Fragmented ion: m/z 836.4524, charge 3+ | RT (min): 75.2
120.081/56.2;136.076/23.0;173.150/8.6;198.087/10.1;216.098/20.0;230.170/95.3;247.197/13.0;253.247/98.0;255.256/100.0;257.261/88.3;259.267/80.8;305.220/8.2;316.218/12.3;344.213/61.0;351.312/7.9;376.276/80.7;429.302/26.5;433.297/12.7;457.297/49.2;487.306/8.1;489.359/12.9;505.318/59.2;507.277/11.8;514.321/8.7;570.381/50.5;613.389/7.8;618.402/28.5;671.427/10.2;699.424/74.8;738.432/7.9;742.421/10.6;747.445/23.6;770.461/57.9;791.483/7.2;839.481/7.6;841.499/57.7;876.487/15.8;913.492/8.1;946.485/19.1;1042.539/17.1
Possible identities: {"(tmt)-NYPLNDAAETVGEIGSTIGK(tmt)": "90%"}
Error: +1.3 ppm; Bonds covered: 6 of 19; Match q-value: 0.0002; Observed mass: 2506.335 Da; Stretches of unproven order: P3-D6, A7-I14, G15-I18
Labelled peaks: 376.276 (y1); 433.297 (y2); 791.483 (y6); 344.213 (b1); 507.277 (b2); 946.485 (b6); 316.218 (a1); 136.076 (imm Y); 230.170 (tag ion)
Likely co-fragmented peptide: (tmt)-VANVEGGGEFTISSAEEIIK(tmt), charge 3, m/z 836.79; its peaks: 489.359 (y2); 514.321 (b3); 613.389 (b4); 913.492 (b8); 1042.539 (b9)

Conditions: Species sampled: Lathyrus oleraceus subsp. oleraceus. The sample: material: seed protein isolate. Proteolytic enzyme: trypsin. Mass spectrometer: Q Exactive.